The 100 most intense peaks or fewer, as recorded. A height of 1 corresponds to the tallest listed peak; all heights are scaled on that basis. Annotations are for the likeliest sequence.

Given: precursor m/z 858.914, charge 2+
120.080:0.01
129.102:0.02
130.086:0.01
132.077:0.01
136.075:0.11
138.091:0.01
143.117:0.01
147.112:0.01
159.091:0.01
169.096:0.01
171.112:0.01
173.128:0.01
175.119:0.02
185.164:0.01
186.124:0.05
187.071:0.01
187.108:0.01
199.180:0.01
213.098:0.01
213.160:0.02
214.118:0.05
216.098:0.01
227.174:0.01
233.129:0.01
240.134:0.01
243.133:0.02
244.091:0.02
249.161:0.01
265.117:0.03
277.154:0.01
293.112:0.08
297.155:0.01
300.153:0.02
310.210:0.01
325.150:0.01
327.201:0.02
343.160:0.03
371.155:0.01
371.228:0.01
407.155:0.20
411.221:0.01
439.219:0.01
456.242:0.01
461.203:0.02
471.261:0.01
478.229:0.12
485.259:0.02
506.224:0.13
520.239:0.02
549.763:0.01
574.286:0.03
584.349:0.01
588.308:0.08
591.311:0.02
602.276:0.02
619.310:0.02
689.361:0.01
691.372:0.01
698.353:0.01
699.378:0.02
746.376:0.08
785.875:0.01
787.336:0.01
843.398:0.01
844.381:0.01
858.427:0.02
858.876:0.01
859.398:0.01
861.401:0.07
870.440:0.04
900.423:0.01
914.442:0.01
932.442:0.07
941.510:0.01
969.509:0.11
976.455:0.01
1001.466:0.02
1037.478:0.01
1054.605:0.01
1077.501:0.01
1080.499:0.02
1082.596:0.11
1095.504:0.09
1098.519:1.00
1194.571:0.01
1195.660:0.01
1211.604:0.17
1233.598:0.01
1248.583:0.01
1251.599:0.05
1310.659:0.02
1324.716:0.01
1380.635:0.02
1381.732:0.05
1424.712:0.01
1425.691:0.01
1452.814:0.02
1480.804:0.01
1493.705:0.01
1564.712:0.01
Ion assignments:
175.119	y1 +R
787.336	y5
900.423	y6 +I
1001.466	y7 +T
1098.519	y8 +P
549.763	y8 2+
1211.604	y9 +I
1424.712	y11 +NV
293.112	b2 +YE
407.155	b3 +N
506.224	b4 +V
619.310	b5 +I
1194.571	y9-NH3
602.276	b5-NH3
698.353	b6-H2O
265.117	a2
478.229	a4
591.311	a5
185.164	VI-CO internal
186.124	NV-CO internal
213.160	VI internal
214.118	NV internal
216.098	EN-CO internal
244.091	EN internal
310.210	VIP internal
325.150	ENV-H2O internal
327.201	NVI internal
343.160	ENV internal
456.242	ENVI internal
136.075	immonium Y
Call: YENVIPTIND[Carbamidomethyl]YYR - 70%
Precursor neutral mass: 1715.813 Da

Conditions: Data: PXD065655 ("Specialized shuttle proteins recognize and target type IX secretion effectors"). In terms of species, the sample is from Flavobacterium johnsoniae. The sample: strain: CJ1827 (streptomycin-resistant derivative of ATCC 17061); material: cell lysate; medium: Casitone Yeast Extract (CYE); extract: anti-GFP co-immunoprecipitation after DSSO cross-linking. Peptides were produced with trypsin as the protease. Spectra were acquired on Q Exactive Plus. Peaks come from MaxQuant's processed lists, in which most multiply charged fragments are given as 1+.